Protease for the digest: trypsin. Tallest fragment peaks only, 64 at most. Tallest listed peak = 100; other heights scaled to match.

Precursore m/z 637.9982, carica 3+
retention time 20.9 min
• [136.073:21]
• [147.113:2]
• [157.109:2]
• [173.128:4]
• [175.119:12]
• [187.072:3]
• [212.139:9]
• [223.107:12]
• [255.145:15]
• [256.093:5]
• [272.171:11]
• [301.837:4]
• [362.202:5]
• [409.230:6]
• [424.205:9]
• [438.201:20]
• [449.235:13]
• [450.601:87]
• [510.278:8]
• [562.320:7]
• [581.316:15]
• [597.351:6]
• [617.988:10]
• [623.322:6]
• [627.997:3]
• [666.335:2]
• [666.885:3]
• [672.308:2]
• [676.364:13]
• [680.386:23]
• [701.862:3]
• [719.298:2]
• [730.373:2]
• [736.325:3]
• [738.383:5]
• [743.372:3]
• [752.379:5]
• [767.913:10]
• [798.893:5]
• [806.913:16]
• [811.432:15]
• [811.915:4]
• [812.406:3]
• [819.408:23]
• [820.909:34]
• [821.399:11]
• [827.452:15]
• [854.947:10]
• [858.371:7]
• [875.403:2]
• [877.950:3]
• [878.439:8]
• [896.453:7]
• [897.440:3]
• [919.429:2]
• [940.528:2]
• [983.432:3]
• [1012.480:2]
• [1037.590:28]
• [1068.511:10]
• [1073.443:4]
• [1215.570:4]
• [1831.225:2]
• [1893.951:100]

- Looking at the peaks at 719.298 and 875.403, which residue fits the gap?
  Delta = 156.105; match: arginine (R) (residue mass 156.101).

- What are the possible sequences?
  [+42.0106]-GSSSSDRRPIFVATHPR [very strong]

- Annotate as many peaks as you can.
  [(175.119, "y1 +R"), (272.171, "y2 +P"), (409.230, "y3 +H"), (510.278, "y4 +T"), (581.316, "y5 +A"), (680.386, "y6 +V"), (827.452, "y7 +F"), (940.528, "y8 +I"), (1037.590, "y9 +P"), (597.351, "y10 2+ +R"), (187.072, "b2 +[+42.0106]-GS"), (719.298, "b7"), (875.403, "b8 +R"), (438.201, "b8 2+"), (666.335, "b12 2+"), (701.862, "b13 2+ +A"), (752.379, "b14 2+ +T"), (820.909, "b15 2+ +H"), (157.109, "y1-H2O"), (255.145, "y2-NH3"), (666.885, "y11-NH3 2+"), (767.913, "y13-NH3 2+"), (811.432, "y14-NH3 2+"), (854.947, "y15-NH3 2+"), (256.093, "b3-H2O"), (858.371, "b8-NH3"), (1068.511, "b10-NH3"), (1215.570, "b11-NH3"), (743.372, "b14-H2O 2+"), (812.406, "b15-NH3 2+")]

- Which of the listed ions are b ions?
  b2, b7, b8, b12, b13, b14 and b15.

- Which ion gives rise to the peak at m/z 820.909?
  The identity of the m/z 820.909 peak is b15 2+: the first 15 residues (GSSSSDRRPIFVATH), charge 2+.